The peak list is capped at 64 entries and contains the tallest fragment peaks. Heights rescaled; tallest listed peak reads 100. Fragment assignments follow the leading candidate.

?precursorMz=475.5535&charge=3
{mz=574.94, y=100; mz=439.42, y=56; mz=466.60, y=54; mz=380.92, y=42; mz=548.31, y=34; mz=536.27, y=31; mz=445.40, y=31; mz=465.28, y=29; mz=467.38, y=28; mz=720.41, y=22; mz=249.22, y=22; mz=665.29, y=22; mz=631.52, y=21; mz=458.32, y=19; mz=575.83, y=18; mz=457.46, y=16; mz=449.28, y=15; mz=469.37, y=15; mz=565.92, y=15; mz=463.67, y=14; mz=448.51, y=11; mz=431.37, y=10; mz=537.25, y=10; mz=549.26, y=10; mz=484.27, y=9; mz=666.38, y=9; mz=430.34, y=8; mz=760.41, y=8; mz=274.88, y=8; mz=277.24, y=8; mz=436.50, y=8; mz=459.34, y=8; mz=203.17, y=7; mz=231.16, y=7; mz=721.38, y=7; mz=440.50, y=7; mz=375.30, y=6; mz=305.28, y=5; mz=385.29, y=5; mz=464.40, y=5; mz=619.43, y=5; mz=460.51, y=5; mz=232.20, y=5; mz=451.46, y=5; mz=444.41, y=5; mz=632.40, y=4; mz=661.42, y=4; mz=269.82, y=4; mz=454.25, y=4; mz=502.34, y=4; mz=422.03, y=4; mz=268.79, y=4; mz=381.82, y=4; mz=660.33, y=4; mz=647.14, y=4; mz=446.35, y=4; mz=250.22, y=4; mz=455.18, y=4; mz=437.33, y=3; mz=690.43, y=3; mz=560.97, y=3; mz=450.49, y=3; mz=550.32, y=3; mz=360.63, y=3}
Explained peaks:
305.28 y3
465.28 y4
536.27 y5
665.29 y6
439.42 y8 2+
574.94 y10 2+
631.52 y11 2+
277.24 b2
548.31 b4
274.88 b4 2+
760.41 b6
380.92 b6 2+
445.40 b7 2+
430.34 y8-H2O 2+
565.92 y10-H2O 2+
249.22 a2
537.25 y5 iso1
549.26 b4 iso1
666.38 y6 iso1
Best candidate: YIRDPDEAC[+57.0215]TGK (99%)
PTMs: carbamidomethylation on C9
Elemental formula: C59H93N17O22S
Calculated monoisotopic mass: 1423.6402 Da
Backbone bonds with an ion: 7 of 11
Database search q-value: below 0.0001

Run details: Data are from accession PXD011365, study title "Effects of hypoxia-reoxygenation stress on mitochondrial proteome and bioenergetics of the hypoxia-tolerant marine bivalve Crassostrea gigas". This sample is of Magallana gigas origin. Experimental condition: material: gill mitochondria; extract: phosphoprotein-enriched mitochondrial proteins. The peptides come from proteins digested with trypsin. Fragment m/z values are accurate only to about 0.5.